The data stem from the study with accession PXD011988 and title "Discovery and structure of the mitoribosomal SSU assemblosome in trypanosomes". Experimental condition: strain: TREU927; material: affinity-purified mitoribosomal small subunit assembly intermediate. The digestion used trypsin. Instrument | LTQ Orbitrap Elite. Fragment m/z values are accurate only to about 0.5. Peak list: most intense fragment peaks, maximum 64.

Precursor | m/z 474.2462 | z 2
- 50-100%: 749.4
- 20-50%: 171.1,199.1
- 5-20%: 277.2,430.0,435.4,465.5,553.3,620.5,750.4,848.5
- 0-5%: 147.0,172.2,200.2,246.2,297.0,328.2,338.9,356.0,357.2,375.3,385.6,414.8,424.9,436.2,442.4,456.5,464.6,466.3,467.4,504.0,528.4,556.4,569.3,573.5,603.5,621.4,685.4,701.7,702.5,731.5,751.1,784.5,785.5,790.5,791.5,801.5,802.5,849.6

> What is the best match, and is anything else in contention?
* VVENMEVK 99%

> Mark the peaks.
147.0 y1, 246.2 y2, 375.3 y3, 620.5 y5, 749.4 y6, 848.5 y7, 424.9 y7++, 199.1 b2, 328.2 b3, 573.5 b5, 801.5 b7, 731.5 y6-H2O, 171.1 a2, 465.5 parent-H2O++, 621.4 y5 13C, 750.4 y6 13C, 802.5 b7 13C, 849.6 y7 13C

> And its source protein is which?
Uncharacterized protein (Tb03.27F10.650, Q57WW5), residues 107 to 114.

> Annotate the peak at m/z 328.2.
The m/z 328.2 peak is b3, meaning the first 3 residues (VVE), charge 1+.

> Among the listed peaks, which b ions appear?
b2, b3, b5 and b7.